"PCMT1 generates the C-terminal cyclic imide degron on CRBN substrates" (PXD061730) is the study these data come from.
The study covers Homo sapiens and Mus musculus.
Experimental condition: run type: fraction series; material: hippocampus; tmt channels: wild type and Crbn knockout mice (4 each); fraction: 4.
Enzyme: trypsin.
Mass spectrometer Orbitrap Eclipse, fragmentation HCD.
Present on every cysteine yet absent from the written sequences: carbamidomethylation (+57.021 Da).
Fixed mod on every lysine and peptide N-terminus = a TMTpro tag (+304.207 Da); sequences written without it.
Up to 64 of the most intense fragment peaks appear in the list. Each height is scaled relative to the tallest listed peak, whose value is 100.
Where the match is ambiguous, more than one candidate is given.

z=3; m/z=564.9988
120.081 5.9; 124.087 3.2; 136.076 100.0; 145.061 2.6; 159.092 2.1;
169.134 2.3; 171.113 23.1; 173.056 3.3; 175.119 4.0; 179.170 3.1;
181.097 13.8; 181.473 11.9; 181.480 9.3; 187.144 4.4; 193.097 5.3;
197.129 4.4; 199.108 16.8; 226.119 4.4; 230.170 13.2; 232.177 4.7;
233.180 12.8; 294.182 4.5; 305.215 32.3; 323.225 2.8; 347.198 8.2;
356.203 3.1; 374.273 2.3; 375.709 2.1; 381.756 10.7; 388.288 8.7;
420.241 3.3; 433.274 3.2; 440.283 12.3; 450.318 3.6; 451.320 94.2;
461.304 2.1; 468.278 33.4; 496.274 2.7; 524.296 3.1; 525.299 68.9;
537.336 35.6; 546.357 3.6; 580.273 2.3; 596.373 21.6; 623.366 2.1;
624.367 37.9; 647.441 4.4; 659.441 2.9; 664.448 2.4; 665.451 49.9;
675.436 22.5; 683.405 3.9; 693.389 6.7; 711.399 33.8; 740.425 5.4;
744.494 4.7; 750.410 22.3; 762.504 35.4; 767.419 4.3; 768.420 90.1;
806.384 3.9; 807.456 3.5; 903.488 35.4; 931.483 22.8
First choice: YGVSGYPTLK
Certainty: almost certain, 99%
Not ruled out: none
Elemental formula: C67[13C]14H127N13[15N]4O21 | Calculated monoisotopic mass: 1691.9744 Da | Precursor error: +0.1 ppm | Intensity explained: 77%
Matched peaks:
120.081 5.9 ?; 124.087 3.2 ?; 136.076 100.0 imm. Y; 145.061 2.6 int. SG; 159.092 2.1 ?;
169.134 2.3 ?; 171.113 23.1 int. PT-CO; 173.056 3.3 ?; 175.119 4.0 ?; 179.170 3.1 ?;
181.097 13.8 int. PT-H2O; 181.473 11.9 ?; 181.480 9.3 ?; 187.144 4.4 ?; 193.097 5.3 ?;
197.129 4.4 ?; 199.108 16.8 int. PT; 226.119 4.4 ?; 230.170 13.2 ?; 232.177 4.7 ?;
233.180 12.8 ?; 294.182 4.5 ?; 305.215 32.3 intact tag; 323.225 2.8 ?; 347.198 8.2 ?;
356.203 3.1 ?; 374.273 2.3 ?; 375.709 2.1 ?; 381.756 10.7 y4 2+; 388.288 8.7 ?;
420.241 3.3 ?; 433.274 3.2 ?; 440.283 12.3 a1; 450.318 3.6 ?; 451.320 94.2 y1;
461.304 2.1 ?; 468.278 33.4 b1; 496.274 2.7 ?; 524.296 3.1 ?; 525.299 68.9 b2;
537.336 35.6 ?; 546.357 3.6 ?; 580.273 2.3 ?; 596.373 21.6 a3; 623.366 2.1 ?;
624.367 37.9 b3; 647.441 4.4 y3-H2O; 659.441 2.9 ?; 664.448 2.4 ?; 665.451 49.9 y3;
675.436 22.5 ?; 683.405 3.9 a4; 693.389 6.7 b4-H2O; 711.399 33.8 b4; 740.425 5.4 a5;
744.494 4.7 y4-H2O; 750.410 22.3 b5-H2O; 762.504 35.4 y4; 767.419 4.3 ?; 768.420 90.1 b5;
806.384 3.9 ?; 807.456 3.5 ?; 903.488 35.4 a6; 931.483 22.8 b6